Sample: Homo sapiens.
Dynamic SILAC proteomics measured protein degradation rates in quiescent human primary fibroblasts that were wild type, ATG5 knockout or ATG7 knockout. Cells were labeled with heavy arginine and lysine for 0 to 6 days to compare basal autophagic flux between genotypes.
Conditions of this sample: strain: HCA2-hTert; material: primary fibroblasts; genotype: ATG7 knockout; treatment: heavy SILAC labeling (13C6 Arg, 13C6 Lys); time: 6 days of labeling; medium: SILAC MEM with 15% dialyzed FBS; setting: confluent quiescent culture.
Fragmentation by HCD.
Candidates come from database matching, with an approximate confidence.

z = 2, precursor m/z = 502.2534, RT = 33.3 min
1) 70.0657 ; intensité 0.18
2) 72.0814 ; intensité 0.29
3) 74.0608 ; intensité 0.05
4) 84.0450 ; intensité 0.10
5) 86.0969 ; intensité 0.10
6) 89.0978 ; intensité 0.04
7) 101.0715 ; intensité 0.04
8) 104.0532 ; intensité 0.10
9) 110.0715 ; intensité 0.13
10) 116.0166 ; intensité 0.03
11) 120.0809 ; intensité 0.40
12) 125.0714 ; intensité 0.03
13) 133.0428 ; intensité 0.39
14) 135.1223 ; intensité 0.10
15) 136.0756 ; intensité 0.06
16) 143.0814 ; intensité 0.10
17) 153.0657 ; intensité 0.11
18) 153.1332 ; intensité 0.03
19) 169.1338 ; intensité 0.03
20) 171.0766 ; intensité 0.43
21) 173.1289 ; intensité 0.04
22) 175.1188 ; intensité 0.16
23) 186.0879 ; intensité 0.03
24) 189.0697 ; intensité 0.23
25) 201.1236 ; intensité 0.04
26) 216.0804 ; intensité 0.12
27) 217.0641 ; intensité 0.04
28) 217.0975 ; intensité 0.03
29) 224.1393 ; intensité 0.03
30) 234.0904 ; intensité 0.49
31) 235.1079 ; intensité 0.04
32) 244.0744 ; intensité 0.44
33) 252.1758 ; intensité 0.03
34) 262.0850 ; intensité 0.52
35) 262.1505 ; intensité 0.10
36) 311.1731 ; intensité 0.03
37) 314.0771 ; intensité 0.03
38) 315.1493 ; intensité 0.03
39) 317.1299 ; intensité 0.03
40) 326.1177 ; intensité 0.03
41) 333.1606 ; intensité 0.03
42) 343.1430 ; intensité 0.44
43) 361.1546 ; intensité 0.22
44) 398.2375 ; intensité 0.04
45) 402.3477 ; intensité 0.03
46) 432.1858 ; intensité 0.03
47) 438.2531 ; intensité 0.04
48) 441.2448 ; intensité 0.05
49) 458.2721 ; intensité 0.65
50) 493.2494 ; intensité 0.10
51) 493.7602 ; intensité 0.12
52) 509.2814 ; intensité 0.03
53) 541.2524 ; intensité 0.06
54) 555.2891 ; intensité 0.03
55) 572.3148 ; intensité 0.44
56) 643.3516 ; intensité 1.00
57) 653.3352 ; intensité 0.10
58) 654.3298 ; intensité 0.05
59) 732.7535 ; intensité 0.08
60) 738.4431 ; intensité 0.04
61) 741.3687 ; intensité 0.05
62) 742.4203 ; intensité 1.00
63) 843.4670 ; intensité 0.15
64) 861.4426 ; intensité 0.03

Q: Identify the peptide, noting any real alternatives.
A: C[Carbamidomethyl]TVANPVSR
ID confidence: near certain
Alternative assignments: none found

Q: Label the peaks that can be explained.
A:
mz,ion
643.3516,y6
742.4203,y7
458.2721,y4
262.0850,b2
234.0904,a2
244.0744,b2-H2O
572.3148,y5
343.1430,b3-H2O
133.0428,a1
72.0814,imm V
361.1546,b3
70.0657,imm P
175.1188,y1
843.4670,y8
262.1505,y2
493.2494,precursor-H2O²⁺
74.0608,imm T
441.2448,y4-NH3
201.1236,int(TV)
173.1289,int(TV-CO)
555.2891,y5-NH3
311.1731,int(NPV)
432.1858,b4
333.1606,a3
186.0879,int(AN)